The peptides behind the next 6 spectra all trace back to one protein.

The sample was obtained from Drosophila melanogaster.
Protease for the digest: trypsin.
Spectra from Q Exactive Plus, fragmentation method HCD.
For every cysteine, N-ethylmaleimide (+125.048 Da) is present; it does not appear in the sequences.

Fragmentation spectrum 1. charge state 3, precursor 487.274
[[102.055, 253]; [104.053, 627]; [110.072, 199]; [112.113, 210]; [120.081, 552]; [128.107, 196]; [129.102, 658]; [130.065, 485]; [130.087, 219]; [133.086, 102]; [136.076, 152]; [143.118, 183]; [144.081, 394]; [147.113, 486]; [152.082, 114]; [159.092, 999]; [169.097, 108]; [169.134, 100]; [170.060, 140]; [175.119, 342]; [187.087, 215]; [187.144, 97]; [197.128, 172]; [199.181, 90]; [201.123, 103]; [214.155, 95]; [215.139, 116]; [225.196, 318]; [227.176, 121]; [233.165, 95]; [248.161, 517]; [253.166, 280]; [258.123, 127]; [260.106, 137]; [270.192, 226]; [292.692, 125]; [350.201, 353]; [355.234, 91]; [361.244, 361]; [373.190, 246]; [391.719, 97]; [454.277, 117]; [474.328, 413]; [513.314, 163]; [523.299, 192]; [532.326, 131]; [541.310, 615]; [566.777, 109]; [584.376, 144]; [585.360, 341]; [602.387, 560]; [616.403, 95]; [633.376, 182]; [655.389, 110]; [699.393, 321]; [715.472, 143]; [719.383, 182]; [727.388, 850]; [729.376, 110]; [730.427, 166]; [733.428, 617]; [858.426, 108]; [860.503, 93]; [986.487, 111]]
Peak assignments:
ion	m/z
y1 +K	147.113
y2 +T	248.161
y3 +I	361.244
y4 +L	474.328
y5 +Q	602.387
y6 +M	733.428
b2 +LR	270.192
b4 +PS	454.277
b5 +S	541.310
b6 +W	727.388
b7 +M	858.426
b8 +Q	986.487
y1-H2O	129.102
y1-NH3	130.087
y5-H2O	584.376
y5-NH3	585.360
y5-H2O++	292.692
b2-NH3	253.166
b3-H2O++	175.119
b5-H2O	523.299
a5	513.314
a6	699.393
IT-CO internal	187.144
IT-H2O internal	197.128
LI-CO internal	199.181
IT internal	215.139
LI internal	227.176
MQ internal	260.106
QLI internal	355.234
MQL internal	373.190
imm M	104.053
imm W	159.092
Possible sequences:
1. LRPSSWMQLITK - 99%

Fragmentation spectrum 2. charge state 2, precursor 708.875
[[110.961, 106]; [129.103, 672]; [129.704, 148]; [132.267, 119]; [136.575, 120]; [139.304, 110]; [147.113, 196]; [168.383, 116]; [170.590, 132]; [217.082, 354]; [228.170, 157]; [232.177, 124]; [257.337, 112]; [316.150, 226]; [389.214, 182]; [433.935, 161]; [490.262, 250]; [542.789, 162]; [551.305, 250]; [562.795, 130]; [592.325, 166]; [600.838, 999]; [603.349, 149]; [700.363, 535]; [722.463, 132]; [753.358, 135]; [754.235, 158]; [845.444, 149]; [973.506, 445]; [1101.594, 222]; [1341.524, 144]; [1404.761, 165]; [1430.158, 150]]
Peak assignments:
ion	m/z
y1 +K	147.113
y3 +NQ	389.214
y4 +T	490.262
y5 +I	603.349
y7 +NQ	845.444
y8 +Q	973.506
y9 +K	1101.594
y9++	551.305
y10++ +V	600.838
b2 +TD	217.082
b3 +V	316.150
y1-H2O	129.103
y9-NH3++	542.789
y10-NH3++	592.325
p-NH3++	700.363
VK internal	228.170
Possible sequences:
1. TDVKQNQITNQK - 99%

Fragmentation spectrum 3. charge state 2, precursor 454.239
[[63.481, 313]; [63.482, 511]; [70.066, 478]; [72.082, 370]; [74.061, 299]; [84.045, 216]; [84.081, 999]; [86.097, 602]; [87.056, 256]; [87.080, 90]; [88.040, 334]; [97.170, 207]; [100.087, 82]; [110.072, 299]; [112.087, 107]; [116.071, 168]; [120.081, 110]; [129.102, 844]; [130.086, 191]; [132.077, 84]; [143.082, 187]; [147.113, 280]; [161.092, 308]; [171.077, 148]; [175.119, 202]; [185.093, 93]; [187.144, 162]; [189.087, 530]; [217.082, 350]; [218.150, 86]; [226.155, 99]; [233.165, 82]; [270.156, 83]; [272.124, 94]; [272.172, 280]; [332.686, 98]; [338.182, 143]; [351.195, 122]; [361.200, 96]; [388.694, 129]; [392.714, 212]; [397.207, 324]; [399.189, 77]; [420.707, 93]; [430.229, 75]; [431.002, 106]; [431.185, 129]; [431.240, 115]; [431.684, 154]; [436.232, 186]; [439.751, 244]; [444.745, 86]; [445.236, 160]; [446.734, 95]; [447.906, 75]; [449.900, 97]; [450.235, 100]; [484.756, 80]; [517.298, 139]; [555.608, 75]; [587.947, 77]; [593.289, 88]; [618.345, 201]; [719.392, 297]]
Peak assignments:
ion	m/z
y1 +K	147.113
y2 +A	218.150
y5 +GEI	517.298
y6 +T	618.345
y7 +T	719.392
b2 +ST	189.087
y1-H2O	129.102
y1-NH3	130.086
y7-H2O++	351.195
b2-H2O	171.077
b3-H2O	272.124
a2	161.092
p-H2O++	445.236
imm T	74.061
imm E-H2O	84.045
imm K-NH3	84.081
imm L/I	86.097
Possible sequences:
1. STTTGEIAK - 99%

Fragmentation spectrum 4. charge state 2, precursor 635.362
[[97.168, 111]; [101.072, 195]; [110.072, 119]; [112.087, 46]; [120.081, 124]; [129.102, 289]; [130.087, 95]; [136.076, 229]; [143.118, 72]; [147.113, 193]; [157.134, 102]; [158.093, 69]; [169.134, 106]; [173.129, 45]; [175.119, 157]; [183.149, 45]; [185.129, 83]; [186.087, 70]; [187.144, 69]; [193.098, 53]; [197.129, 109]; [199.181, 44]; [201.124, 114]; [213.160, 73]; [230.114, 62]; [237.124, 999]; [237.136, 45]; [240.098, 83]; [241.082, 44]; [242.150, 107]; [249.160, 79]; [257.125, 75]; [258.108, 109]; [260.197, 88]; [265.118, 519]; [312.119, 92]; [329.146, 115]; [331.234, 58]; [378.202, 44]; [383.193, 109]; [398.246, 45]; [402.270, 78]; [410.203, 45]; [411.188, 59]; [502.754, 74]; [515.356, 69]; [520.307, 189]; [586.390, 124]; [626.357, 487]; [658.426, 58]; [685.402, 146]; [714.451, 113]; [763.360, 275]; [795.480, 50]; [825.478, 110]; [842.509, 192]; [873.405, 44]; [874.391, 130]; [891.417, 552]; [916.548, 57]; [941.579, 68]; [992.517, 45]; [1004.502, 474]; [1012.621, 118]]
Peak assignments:
ion	m/z
y1 +K	147.113
y2 +L	260.197
y3 +A	331.234
y4 +A	402.270
y5 +L	515.356
y6 +A	586.390
y7 +Q	714.451
y8 +Q	842.509
y9 +V	941.579
y10 +A	1012.621
b2 +QE	258.108
b3 +A	329.146
y1-H2O	129.102
y1-NH3	130.087
y8-NH3	825.478
b2-H2O	240.098
b2-NH3	241.082
b3-NH3	312.119
b4-H2O	410.203
b4-NH3	411.188
b10-H2O	992.517
a1	101.072
a2	230.114
p-H2O++	626.357
Possible sequences:
1. QEAVQQALAALK - 99%

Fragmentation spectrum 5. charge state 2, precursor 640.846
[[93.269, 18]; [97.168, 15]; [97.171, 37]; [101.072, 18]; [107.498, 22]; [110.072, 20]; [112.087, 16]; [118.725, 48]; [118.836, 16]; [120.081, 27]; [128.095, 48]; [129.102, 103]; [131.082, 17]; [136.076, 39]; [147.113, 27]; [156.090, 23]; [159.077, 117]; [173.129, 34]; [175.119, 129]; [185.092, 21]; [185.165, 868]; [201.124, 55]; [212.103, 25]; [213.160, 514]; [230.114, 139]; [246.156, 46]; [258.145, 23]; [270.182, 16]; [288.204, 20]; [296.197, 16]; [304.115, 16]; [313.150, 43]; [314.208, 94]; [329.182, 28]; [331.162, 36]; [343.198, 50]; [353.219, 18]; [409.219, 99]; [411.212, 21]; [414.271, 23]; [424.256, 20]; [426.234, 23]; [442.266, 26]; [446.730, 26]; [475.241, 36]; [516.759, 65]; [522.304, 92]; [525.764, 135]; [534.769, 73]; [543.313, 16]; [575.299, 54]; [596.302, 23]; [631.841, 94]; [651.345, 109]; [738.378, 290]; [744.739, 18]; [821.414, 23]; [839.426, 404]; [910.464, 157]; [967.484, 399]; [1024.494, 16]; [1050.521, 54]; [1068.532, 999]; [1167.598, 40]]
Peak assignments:
ion	m/z
y1 +R	175.119
y2 +A	246.156
y3 +Y	409.219
y4 +L	522.304
y5 +E	651.345
y6 +S	738.378
y7 +T	839.426
y8 +A	910.464
y9 +G	967.484
y10 +T	1068.532
y10++	534.769
y11 +V	1167.598
b2 +LV	213.160
b3 +T	314.208
b5 +GA	442.266
b6 +T	543.313
y7-H2O	821.414
y7-H2O++	411.212
y8-H2O++	446.730
y9-H2O++	475.241
y10-H2O	1050.521
y10-H2O++	525.764
y11-H2O++	575.299
b3-H2O	296.197
b4-H2O	353.219
b5-H2O	424.256
a2	185.165
a5	414.271
p-H2O++	631.841
TG-CO internal	131.082
TG internal	159.077
VT-CO internal	173.129
VT internal	201.124
TGA-H2O internal	212.103
TGA internal	230.114
VTG internal	258.145
VTGA internal	329.182
TGAT internal	331.162
imm R-NH3	112.087
imm Y	136.076
Possible sequences:
1. LVTGATSELYAR - 99%

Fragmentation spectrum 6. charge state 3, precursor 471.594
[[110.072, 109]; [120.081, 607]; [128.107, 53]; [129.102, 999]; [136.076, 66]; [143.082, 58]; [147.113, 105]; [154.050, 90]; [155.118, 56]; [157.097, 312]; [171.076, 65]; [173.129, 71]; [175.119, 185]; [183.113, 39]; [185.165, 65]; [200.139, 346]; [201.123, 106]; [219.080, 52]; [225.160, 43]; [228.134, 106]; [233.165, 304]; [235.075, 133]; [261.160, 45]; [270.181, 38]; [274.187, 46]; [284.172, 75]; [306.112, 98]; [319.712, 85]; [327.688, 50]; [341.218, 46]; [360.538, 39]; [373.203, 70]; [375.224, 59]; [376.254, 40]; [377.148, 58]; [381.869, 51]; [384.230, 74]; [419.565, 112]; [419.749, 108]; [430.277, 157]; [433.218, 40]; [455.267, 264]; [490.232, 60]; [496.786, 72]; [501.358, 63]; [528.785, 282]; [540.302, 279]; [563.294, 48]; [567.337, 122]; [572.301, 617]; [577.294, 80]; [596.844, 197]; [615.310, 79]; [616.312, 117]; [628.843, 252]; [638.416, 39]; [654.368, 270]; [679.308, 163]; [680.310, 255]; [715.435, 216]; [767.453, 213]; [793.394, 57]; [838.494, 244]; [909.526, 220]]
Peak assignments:
ion	m/z
y1 +R	175.119
y2 +V	274.187
y4 +GV	430.277
y5 +H	567.337
y5++	284.172
y6 +S	654.368
y6++	327.688
y7 +L	767.453
y7++	384.230
y8 +A	838.494
y8++	419.749
y9 +A	909.526
y9++	455.267
y10++ +M[Oxidation]	528.785
y11++ +S	572.301
y11+++	381.869
y12++ +L	628.843
y12+++	419.565
b2 +GV	157.097
b3 +L	270.181
y7-H2O++	375.224
y10-CH4SO++	496.786
y11-CH4SO++	540.302
y11-H2O++	563.294
y12-CH4SO++	596.844
a2	129.102
AA internal	143.082
LS-CO internal	173.129
LS-H2O internal	183.113
LS internal	201.123
M[Oxidation]A internal	219.080
SM[Oxidation] internal	235.075
SM[Oxidation]A internal	306.112
SM[Oxidation]AA internal	377.148
imm H	110.072
Possible sequences:
1. GVLSM[Oxidation]AALSHGVVR - 99%

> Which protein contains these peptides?
Disco-interacting protein 2 (DIP2, Q9W0S9).